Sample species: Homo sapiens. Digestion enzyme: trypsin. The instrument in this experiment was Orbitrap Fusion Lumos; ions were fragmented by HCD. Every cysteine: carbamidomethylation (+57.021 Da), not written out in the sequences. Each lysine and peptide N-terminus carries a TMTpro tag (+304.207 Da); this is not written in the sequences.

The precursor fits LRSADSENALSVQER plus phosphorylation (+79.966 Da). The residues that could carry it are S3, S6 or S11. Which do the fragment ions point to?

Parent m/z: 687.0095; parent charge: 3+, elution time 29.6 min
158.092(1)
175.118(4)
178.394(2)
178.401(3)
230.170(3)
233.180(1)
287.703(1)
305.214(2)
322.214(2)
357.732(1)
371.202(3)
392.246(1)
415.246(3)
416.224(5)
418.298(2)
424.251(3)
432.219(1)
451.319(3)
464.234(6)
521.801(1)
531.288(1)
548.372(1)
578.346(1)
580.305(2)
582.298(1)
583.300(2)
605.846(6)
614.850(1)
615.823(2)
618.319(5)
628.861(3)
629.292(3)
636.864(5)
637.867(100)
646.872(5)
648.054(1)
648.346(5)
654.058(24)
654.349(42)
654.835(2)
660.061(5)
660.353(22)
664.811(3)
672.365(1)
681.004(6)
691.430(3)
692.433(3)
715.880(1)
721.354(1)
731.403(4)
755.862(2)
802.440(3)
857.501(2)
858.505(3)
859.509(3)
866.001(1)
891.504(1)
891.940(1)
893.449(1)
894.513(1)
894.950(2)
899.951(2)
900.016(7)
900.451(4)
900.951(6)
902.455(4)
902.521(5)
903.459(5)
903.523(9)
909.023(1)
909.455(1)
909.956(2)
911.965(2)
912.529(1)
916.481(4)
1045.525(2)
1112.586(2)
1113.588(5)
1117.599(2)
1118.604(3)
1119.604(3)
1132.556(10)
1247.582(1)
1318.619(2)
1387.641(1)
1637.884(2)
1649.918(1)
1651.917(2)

The evidence from b3(2+) at 371.202, b5(2+) at 464.234 and y10 at 1132.556 fits S3 and not S6. Modification at S3 explains b5(2+) at 464.234, y5 at 618.319 and y10 at 1132.556; modification at S11 does not. Answer: S3 (LRS[+79.9663]ADSENALSVQER).

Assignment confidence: 99%
Ions assigned: 654.349 = precursor-98(3+); 1132.556 = y10; 464.234 = b5(2+); 681.004 = precursor-18(3+); 618.319 = y5; 916.481 = y8; 175.118 = y1; 731.403 = y6; 415.246 = b5-98(2+); 664.811 = b9(2+); 802.440 = y7; 371.202 = b3(2+); 629.292 = b8(2+); 755.862 = b11-18(2+); 615.823 = b9-98(2+); 322.214 = b3-98(2+); 1045.525 = y9; 305.214 = tag ion; 1318.619 = y12; 418.298 = b1; 580.305 = b8-98(2+); 531.288 = y4; 909.455 = b5-18; 357.732 = b4-98(2+); 1247.582 = y11; 432.219 = y3; 721.354 = b10(2+); 672.365 = b10-98(2+); 1387.641 = y13-98; 715.880 = b11-98(2+); 287.703 = b2(2+); 158.092 = y1-17